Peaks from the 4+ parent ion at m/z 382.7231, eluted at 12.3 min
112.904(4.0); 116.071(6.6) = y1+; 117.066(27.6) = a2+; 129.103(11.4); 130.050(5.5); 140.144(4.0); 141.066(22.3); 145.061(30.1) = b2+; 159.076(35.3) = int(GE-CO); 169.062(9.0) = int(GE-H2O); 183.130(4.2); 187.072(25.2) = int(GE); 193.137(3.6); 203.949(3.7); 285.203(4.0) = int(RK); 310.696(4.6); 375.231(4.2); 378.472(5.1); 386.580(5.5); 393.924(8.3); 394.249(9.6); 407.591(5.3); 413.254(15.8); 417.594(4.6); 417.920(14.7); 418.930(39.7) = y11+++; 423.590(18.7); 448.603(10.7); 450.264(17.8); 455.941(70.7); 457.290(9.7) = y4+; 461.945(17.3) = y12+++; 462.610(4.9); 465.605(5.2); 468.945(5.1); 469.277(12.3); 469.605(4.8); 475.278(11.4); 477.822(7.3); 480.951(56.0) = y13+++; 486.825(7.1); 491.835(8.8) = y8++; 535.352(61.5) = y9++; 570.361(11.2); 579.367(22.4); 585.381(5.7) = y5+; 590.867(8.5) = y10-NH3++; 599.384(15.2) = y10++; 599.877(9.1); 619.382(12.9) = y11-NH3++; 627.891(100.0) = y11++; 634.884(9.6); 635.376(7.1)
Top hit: SGEGQSLRKKGRKP (high)
Mods: none; Monoisotopic mass: 1526.8641 Da; Mass error: -0.5 ppm; Matched intensity: 56%; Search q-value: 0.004; From protein: Ubiquitin recognition factor in ER-associated degradation protein 1 (UFD1, Q92890); Stretches of unproven order: L7-K9, G11-K13

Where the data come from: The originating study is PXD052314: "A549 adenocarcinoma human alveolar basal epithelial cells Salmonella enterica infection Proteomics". Species listed for the study: Escherichia coli and Homo sapiens. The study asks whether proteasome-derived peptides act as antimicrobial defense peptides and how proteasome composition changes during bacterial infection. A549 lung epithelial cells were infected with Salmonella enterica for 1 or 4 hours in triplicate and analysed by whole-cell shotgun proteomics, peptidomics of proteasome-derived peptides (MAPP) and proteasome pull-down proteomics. No protease was used to prepare these peptides. Instrument: Orbitrap Exploris 480; fragmentation: HCD.